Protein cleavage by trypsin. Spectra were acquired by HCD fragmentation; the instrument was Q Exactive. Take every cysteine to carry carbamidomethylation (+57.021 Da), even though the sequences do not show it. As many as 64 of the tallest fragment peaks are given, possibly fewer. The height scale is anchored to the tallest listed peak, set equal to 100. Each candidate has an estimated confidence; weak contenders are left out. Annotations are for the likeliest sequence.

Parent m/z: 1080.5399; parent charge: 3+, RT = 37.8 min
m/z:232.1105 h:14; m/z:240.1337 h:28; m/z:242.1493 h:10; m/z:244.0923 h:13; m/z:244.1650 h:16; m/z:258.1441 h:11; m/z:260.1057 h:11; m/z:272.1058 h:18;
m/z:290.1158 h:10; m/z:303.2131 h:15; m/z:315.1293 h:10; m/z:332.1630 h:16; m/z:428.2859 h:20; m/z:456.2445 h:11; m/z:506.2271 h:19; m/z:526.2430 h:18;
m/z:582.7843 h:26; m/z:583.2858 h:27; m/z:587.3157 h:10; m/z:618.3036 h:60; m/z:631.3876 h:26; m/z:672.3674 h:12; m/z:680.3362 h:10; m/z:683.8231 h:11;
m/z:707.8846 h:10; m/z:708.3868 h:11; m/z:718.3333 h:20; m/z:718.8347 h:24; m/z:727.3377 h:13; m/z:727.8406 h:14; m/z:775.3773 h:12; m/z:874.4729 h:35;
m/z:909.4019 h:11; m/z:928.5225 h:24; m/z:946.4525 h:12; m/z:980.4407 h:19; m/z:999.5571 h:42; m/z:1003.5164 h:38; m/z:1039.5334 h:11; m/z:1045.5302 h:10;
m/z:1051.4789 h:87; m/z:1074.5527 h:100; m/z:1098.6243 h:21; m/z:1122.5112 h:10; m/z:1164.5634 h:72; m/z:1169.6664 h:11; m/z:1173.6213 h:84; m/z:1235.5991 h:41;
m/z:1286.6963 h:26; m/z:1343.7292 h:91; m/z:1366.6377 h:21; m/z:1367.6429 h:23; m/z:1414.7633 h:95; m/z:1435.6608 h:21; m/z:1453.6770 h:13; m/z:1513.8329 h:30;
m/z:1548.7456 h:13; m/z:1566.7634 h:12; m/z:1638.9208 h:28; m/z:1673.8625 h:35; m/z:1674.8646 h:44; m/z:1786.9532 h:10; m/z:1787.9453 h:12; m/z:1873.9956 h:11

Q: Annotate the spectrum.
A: 303.2131 [y2], 631.3876 [y5], 874.4729 [y7], 1003.5164 [y8], 1074.5527 [y9], 1173.6213 [y10], 587.3157 [y10++], 1286.6963 [y11], 1343.7292 [y12], 672.3674 [y12++], 1414.7633 [y13], 707.8846 [y13++], 1513.8329 [y14], 1673.8625 [y15], 1786.9532 [y16], 258.1441 [b3], 680.3362 [b7], 909.4019 [b9], 980.4407 [b10], 1051.4789 [b11], 526.2430 [b11++], 1164.5634 [b12], 582.7843 [b12++], 1235.5991 [b13], 618.3036 [b13++], 1366.6377 [b14], 683.8231 [b14++], 1453.6770 [b15], 727.3377 [b15++], 1566.7634 [b16], 240.1337 [b3-H2O], 1435.6608 [b15-H2O], 718.3333 [b15-H2O++], 1548.7456 [b16-H2O], 232.1105 [CV-CO internal], 242.1493 [AGL internal], 244.0923 [EN internal], 260.1057 [CV internal], 272.1058 [AMS-H2O internal], 290.1158 [AMS internal], 315.1293 [AEN internal], 332.1630 [MSL internal], 583.2858 [b12++ isotope], 708.3868 [y13++ isotope], 718.8347 [b15-H2O++ isotope], 727.8406 [b15++ isotope], 1367.6429 [b14 isotope], 1674.8646 [y15 isotope], 1787.9453 [y16 isotope]

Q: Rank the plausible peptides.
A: GTVVEGHNDAAIAMSLCVAGLVAENETNIRK
Reliability: 0.99